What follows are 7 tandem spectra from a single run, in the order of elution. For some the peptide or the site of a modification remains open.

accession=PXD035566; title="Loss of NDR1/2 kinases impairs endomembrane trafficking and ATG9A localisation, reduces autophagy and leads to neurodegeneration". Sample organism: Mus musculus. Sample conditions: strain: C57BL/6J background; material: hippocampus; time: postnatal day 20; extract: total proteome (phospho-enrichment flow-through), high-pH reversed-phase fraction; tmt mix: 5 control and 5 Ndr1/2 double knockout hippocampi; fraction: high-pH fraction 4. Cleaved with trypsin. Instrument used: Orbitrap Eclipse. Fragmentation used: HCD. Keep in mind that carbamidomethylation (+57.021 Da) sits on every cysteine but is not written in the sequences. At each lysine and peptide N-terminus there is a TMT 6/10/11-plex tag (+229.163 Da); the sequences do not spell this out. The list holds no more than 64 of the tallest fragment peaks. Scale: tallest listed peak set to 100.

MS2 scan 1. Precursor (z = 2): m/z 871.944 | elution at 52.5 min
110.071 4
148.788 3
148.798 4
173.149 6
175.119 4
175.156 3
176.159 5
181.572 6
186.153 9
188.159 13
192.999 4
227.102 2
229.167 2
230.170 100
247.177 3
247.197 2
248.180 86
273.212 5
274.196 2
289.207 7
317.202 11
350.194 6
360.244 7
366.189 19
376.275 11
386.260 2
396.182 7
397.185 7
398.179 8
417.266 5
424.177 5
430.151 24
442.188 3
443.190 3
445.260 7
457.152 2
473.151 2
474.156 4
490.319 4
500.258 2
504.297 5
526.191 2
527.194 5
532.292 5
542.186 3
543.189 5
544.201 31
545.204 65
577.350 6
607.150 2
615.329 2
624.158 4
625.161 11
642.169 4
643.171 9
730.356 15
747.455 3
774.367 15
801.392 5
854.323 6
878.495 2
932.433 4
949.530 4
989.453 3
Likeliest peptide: SQSM[Oxidation]DAMGLSNK (good)
Mods: oxidation on M4
Bonds covered: 9 of 11
Order not shown by the fragments: M4-D5, G8-L9
Matched peaks:
376.275 y1
490.319 y2
577.350 y3
747.455 y5
878.495 y6
949.530 y7
317.202 b1
445.260 b2
532.292 b3
615.329 b4-CH4SO
730.356 b5-CH4SO
801.392 b6-CH4SO
932.433 b7-CH4SO
989.453 b8-CH4SO
289.207 a1
417.266 a2
504.297 a3
230.170 intact tag

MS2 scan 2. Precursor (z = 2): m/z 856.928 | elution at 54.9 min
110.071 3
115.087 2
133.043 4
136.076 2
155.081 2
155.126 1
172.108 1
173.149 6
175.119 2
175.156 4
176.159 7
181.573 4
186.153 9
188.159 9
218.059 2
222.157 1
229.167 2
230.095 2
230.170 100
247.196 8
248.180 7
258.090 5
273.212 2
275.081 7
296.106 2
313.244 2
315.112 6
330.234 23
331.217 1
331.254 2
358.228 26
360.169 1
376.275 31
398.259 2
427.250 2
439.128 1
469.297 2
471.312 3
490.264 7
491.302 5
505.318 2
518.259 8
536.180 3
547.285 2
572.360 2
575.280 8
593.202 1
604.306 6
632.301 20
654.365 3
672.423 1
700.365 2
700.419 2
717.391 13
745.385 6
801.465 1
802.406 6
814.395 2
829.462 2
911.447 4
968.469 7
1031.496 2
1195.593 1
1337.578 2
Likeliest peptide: QCGGLGPCYDK (firm)
Mods: only the fixed ones
Bonds covered: 10 of 10
Order not shown by the fragments: none
Matched peaks:
376.275 y1
491.302 y2
654.365 y3
814.395 y4
911.447 y5
968.469 y6
1195.593 y9
358.228 b1
518.259 b2
575.280 b3
632.301 b4
745.385 b5
802.406 b6
1337.578 b10
330.234 a1
490.264 a2
547.285 a3
604.306 a4
717.391 a5
275.081 internal CGG
315.112 internal GPC
439.128 internal CYD
536.180 internal PCYD
133.043 immonium C(cam)
136.076 immonium Y
230.170 intact tag

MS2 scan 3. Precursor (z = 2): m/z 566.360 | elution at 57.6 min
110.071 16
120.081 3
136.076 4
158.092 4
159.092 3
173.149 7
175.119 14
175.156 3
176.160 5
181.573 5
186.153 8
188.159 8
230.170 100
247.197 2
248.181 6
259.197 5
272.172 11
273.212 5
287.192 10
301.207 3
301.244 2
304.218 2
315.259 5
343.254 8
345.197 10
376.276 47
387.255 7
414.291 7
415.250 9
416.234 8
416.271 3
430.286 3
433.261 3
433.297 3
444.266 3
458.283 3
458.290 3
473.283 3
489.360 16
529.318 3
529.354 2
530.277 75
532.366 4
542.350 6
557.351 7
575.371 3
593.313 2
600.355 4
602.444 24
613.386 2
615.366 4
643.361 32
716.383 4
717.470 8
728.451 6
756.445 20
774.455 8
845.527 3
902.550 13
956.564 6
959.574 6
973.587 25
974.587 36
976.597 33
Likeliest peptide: DVLGAAK (tentative)
Matched peaks:
376.276 y1
575.371 y4
345.197 b1
444.266 b2
557.351 b3
756.445 b6
430.286 y2-NH3
416.271 a2
529.354 a3
728.451 a6
230.170 intact tag

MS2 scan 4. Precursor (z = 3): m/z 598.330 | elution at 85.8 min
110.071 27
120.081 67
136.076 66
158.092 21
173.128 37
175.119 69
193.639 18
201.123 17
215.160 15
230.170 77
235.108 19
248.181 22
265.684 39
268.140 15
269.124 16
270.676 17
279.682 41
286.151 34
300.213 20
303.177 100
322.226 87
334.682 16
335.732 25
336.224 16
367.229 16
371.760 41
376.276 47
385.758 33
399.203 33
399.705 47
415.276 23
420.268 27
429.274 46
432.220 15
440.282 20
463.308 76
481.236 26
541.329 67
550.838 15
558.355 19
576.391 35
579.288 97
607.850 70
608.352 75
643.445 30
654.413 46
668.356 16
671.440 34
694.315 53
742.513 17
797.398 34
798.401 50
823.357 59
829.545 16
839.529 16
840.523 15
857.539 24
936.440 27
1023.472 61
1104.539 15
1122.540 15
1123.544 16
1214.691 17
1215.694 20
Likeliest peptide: RATIVSLEDFEQR (firm)
Mods: only the fixed ones
Bonds covered: 11 of 12
Order not shown by the fragments: A2-T3
Matched peaks:
175.119 y1
303.177 y2
432.220 y3
579.288 y4
694.315 y5
823.357 y6
936.440 y7
1023.472 y8
1122.540 y9
193.639 b1++
558.355 b3
279.682 b3++
671.440 b4
336.224 b4++
385.758 b5++
857.539 b6
429.274 b6++
1214.691 b9
607.850 b9++
158.092 y1-NH3
286.151 y2-NH3
1104.539 y9-H2O
440.282 b2-NH3
541.329 b3-NH3
270.676 b3-H2O++
654.413 b4-NH3
839.529 b6-H2O
420.268 b6-H2O++
643.445 a4
829.545 a6
173.128 internal SL-CO
201.123 internal SL
120.081 immonium F
230.170 intact tag
608.352 b9++ 13C
1123.544 y9 13C
1215.694 b9 13C

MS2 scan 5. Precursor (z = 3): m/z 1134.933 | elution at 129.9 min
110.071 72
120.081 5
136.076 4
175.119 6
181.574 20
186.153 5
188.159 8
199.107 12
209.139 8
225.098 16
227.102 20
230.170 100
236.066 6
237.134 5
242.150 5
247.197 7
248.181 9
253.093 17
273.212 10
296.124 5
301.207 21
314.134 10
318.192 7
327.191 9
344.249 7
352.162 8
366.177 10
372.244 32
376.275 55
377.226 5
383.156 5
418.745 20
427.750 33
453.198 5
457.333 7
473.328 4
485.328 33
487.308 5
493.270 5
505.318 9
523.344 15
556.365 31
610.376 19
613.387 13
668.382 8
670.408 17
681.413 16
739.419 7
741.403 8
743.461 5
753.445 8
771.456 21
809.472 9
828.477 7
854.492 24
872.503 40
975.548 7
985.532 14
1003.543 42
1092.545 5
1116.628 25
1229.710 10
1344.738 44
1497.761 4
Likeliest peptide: AALAGGTTMILDHVFPDAGVSLLAAYEQWR (good)
Mods: only the fixed ones
Bonds covered: 14 of 29
Order not shown by the fragments: V14-W29
Matched peaks:
175.119 y1
301.207 b1
372.244 b2
485.328 b3
556.365 b4
613.387 b5
670.408 b6
771.456 b7
872.503 b8
1003.543 b9
1116.628 b10
1229.710 b11
1344.738 b12
741.403 b13++
753.445 b7-H2O
854.492 b8-H2O
985.532 b9-H2O
273.212 a1
344.249 a2
457.333 a3
743.461 a7
975.548 a9
209.139 internal HV-CO
225.098 internal DH-CO
237.134 internal HV
242.150 internal LAG
253.093 internal DH
352.162 internal DHV
366.177 internal LDH
110.071 immonium H
120.081 immonium F
136.076 immonium Y
230.170 intact tag

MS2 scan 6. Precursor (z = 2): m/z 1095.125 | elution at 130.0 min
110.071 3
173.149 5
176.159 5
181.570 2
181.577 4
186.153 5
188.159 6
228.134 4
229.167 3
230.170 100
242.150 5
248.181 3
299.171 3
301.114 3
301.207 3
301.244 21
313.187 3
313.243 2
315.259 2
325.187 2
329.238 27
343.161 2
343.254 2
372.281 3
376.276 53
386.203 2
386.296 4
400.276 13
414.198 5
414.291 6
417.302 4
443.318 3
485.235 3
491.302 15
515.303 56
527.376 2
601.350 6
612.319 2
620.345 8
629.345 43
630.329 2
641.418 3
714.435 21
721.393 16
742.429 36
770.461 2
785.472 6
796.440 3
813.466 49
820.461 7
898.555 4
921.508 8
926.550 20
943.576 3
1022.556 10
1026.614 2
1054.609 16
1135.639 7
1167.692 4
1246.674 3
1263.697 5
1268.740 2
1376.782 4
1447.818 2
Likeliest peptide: VADNLAIQLTTVTEDK (firm)
Mods: only the fixed ones
Bonds covered: 15 of 15
Order not shown by the fragments: none
Matched peaks:
376.276 y1
491.302 y2
620.345 y3
721.393 y4
820.461 y5
921.508 y6
1022.556 y7
1135.639 y8
1263.697 y9
1376.782 y10
1447.818 y11
329.238 b1
400.276 b2
515.303 b3
629.345 b4
742.429 b5
813.466 b6
926.550 b7
1054.609 b8
1167.692 b9
1268.740 b10
1246.674 y9-NH3
612.319 b4-NH3
796.440 b6-NH3
301.244 a1
372.281 a2
601.350 a4
714.435 a5
785.472 a6
898.555 a7
1026.614 a8
228.134 internal NL
242.150 internal IQ
299.171 internal NLA
301.114 internal ADN
313.187 internal AIQ
343.161 internal DNL
414.198 internal ADNL
230.170 intact tag

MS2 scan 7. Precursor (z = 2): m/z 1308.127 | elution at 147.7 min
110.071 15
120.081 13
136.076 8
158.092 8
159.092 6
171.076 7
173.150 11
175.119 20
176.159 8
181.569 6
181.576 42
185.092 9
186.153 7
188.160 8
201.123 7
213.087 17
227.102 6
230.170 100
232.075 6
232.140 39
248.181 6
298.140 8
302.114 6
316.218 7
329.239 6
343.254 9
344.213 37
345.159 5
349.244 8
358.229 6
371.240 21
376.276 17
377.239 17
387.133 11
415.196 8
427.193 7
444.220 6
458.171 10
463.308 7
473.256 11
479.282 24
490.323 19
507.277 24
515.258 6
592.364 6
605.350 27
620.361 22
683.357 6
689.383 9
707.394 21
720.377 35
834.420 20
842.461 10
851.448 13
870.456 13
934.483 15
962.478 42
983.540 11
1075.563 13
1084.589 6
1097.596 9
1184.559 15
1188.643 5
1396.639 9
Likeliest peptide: NYLSYLTAPDYSAFETDIM[Oxidation]R (good)
Mods: oxidation on M19
Bonds covered: 8 of 19
Order not shown by the fragments: A8-M19
Matched peaks:
175.119 y1
344.213 b1
507.277 b2
620.361 b3
707.394 b4
870.456 b5
983.540 b6
1084.589 b7
158.092 y1-NH3
371.240 y3-CH4SO
1184.559 y10-CH4SO
1396.639 y12-CH4SO
689.383 b4-H2O
316.218 a1
479.282 a2
592.364 a3
842.461 a5
120.081 immonium F
136.076 immonium Y
230.170 intact tag